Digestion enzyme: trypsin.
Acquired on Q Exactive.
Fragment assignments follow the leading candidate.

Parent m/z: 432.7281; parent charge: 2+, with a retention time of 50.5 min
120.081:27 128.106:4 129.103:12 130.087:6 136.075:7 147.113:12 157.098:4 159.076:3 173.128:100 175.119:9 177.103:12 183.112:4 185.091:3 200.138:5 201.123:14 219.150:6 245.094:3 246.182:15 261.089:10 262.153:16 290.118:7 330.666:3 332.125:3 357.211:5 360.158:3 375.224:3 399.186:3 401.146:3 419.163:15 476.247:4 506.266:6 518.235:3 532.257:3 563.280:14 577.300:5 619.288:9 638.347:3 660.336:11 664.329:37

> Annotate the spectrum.
147.113 → y1
246.182 → y2
375.224 → y3
506.266 → y4
577.300 → y5
664.329 → y6
201.123 → b2
619.288 → b6
129.103 → y1-H2O
130.087 → y1-NH3
357.211 → y3-H2O
183.112 → b2-H2O
173.128 → a2
159.076 → int(SA)
261.089 → int(ME)
290.118 → int(SAM)
332.125 → int(AME)
360.158 → int(MEV)
419.163 → int(SAME)

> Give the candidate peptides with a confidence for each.
SLSAMEVK [confident]

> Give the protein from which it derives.
Alanine--tRNA ligase, cytoplasmic (Aars1, P50475), residues 773 to 780.

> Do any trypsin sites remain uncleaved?
None.

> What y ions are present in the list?
y1, y2, y3, y4, y5 and y6.